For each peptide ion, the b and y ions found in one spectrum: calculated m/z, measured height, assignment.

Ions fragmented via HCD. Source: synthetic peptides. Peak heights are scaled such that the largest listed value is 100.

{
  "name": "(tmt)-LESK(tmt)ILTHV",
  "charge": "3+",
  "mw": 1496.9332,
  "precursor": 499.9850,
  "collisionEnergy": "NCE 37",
  "mz_array": [118.086, 255.145, 343.254, 356.193, 458.797, 469.277, 472.297, 515.339, 559.329, 571.881, 622.405, 690.934],
  "intensity_array": [2, 46, 12, 8, 71, 2, 7, 88, 2, 100, 90, 3],
  "label": ["y1", "y2", "b1", "y3", "b4++", "y4", "b2", "b5++", "b3", "b6++", "b7++", "b8++"]
}

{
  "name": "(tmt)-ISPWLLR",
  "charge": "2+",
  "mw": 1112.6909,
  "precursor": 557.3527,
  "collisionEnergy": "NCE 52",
  "mz_array": [175.119, 288.203, 343.254, 401.287, 430.286, 527.339, 587.366, 684.419, 713.418, 771.451],
  "intensity_array": [85, 9, 55, 6, 100, 6, 2, 4, 6, 2],
  "label": ["y1", "y2", "b1", "y3", "b2", "b3", "y4", "y5", "b4", "y6"]
}

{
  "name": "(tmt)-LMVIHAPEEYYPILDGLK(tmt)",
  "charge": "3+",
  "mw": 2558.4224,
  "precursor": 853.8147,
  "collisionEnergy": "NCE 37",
  "mz_array": [343.254, 376.276, 412.257, 447.775, 474.295, 489.360, 492.818, 496.302, 546.381, 560.823, 573.363, 625.344, 661.408, 686.447, 706.876, 774.492, 788.408, 823.506, 836.934, 887.576, 894.543, 984.629, 1120.639, 1147.692, 1249.681, 1310.756, 1412.745, 1439.798, 1575.808, 1665.894],
  "intensity_array": [13, 42, 49, 34, 22, 11, 5, 3, 85, 23, 61, 58, 41, 100, 27, 43, 9, 62, 2, 13, 60, 86, 1, 11, 3, 3, 3, 2, 2, 2],
  "label": ["b1", "y1", "b5++", "b6++", "b2", "y2", "y7++", "b7++", "y3", "b8++", "b3", "b9++", "y4", "b4", "b10++", "y5", "b11++", "b5", "b12++", "y6", "b6", "y7", "b8", "y8", "b9", "y9", "b10", "y10", "b11", "y12"]
}

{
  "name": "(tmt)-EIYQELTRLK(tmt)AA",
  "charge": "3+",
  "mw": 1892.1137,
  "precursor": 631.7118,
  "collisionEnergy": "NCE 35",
  "mz_array": [161.092, 359.213, 394.271, 444.795, 472.297, 501.337, 518.350, 565.858, 629.888, 635.360, 688.393, 711.419, 763.419, 767.961, 892.461, 1005.545, 1106.593],
  "intensity_array": [7, 48, 4, 6, 42, 100, 42, 7, 13, 49, 6, 33, 33, 56, 75, 13, 8],
  "label": ["y2", "b1", "y5++", "y6++", "b2", "y7++", "y3", "y8++", "y9++", "b3", "b9++", "y10++", "b4", "y11++", "b5", "b6", "b7"]
}

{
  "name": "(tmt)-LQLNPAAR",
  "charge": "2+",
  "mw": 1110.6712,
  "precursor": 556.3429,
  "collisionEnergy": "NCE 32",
  "mz_array": [175.119, 246.156, 317.193, 343.254, 414.246, 471.313, 528.289, 584.397, 641.373, 698.440, 769.432, 795.493, 866.530, 937.567],
  "intensity_array": [69, 4, 1, 33, 18, 28, 20, 24, 19, 100, 51, 3, 29, 35],
  "label": ["y1", "y2", "y3", "b1", "y4", "b2", "y5", "b3", "y6", "b4", "y7", "b5", "b6", "b7"]
}

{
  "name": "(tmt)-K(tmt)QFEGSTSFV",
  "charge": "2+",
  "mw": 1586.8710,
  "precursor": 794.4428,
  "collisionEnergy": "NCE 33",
  "mz_array": [265.155, 352.187, 524.813, 568.329, 587.428, 618.853, 662.369, 715.487, 735.903, 862.555, 991.598, 1048.619, 1135.651, 1236.699, 1323.731],
  "intensity_array": [16, 1, 12, 30, 8, 58, 100, 4, 40, 3, 6, 4, 6, 3, 4],
  "label": ["y2", "y3", "b5++", "b6++", "b1", "b7++", "b8++", "b2", "b9++", "b3", "b4", "b5", "b6", "b7", "b8"]
}

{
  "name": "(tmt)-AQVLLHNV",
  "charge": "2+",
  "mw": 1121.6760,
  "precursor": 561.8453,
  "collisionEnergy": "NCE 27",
  "mz_array": [232.129, 301.207, 369.188, 429.266, 446.284, 482.272, 503.306, 528.334, 595.356, 641.418, 754.502, 891.561],
  "intensity_array": [13, 1, 36, 2, 86, 7, 100, 9, 2, 27, 61, 8],
  "label": ["y2", "b1", "y3", "b2", "b6++", "y4", "b7++", "b3", "y5", "b4", "b5", "b6"]
}